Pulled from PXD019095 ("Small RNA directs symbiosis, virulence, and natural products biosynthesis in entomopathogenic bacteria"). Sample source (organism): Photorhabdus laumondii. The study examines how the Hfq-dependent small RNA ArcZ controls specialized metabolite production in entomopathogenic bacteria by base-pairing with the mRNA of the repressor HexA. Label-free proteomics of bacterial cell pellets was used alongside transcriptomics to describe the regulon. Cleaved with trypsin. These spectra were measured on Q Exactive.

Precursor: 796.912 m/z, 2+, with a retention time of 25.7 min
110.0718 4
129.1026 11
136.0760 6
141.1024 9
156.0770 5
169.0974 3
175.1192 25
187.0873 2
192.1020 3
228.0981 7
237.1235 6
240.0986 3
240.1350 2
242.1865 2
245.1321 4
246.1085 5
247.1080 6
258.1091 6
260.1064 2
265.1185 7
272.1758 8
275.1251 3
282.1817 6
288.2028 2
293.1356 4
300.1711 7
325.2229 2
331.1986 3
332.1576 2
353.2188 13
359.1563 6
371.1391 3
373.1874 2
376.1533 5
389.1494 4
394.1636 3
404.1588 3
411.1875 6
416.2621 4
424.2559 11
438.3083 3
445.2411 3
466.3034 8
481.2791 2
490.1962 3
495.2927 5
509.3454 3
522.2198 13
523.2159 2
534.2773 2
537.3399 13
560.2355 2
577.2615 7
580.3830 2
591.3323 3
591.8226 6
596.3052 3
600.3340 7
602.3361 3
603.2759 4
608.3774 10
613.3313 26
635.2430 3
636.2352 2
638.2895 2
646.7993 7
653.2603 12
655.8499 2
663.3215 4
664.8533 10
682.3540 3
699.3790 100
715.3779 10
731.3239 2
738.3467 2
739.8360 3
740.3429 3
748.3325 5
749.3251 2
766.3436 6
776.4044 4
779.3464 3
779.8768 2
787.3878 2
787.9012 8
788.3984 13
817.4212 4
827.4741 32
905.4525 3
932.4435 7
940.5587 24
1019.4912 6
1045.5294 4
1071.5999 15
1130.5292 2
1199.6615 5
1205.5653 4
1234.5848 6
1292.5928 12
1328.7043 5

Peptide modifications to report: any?
None to report.

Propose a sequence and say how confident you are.
YTEQMLKPGEQLR
Est. probability: 99%
Runners-up: -

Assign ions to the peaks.
175.1192 y(1) | 288.2028 y(2) | 416.2621 y(3) | 699.3790 y(6) | 827.4741 y(7) | 940.5587 y(8) | 1071.5999 y(9) | 1199.6615 y(10) | 600.3340 y(10)^2 | 1328.7043 y(11) | 664.8533 y(11)^2 | 715.3779 y(12)^2 | 265.1185 b(2) | 394.1636 b(3) | 522.2198 b(4) | 653.2603 b(5) | 766.3436 b(6) | 682.3540 y(6)-NH3 | 591.3323 y(10)-H2O^2 | 591.8226 y(10)-NH3^2 | 655.8499 y(11)-H2O^2 | 247.1080 b(2)-H2O | 376.1533 b(3)-H2O | 636.2352 b(5)-NH3 | 748.3325 b(6)-H2O | 749.3251 b(6)-NH3 | 237.1235 a(2) | 738.3467 a(6) | 787.9012 p-H2O^2 | 788.3984 p-NH3^2 | 240.0986 int(EQ-H2O) | 242.1865 int(LK) | 245.1321 int(ML) | 258.1091 int(EQ) | 260.1064 int(QM) | 359.1563 int(TEQ) | 371.1391 int(EQM-H2O) | 373.1874 int(QML) | 389.1494 int(EQM) | 490.1962 int(TEQM) | 136.0760 immonium Y | 523.2159 b(4) M+1
Looks chimeric with: STGLSQNELEQIHH, 2+, precursor 796.89. Ions: 156.0770 y(1) | 246.1085 b(3) | 293.1356 y(2) | 534.2773 y(4) | 663.3215 y(5) | 776.4044 y(6) | 905.4525 y(7) | 1019.4912 y(8) | 1234.5848 y(10)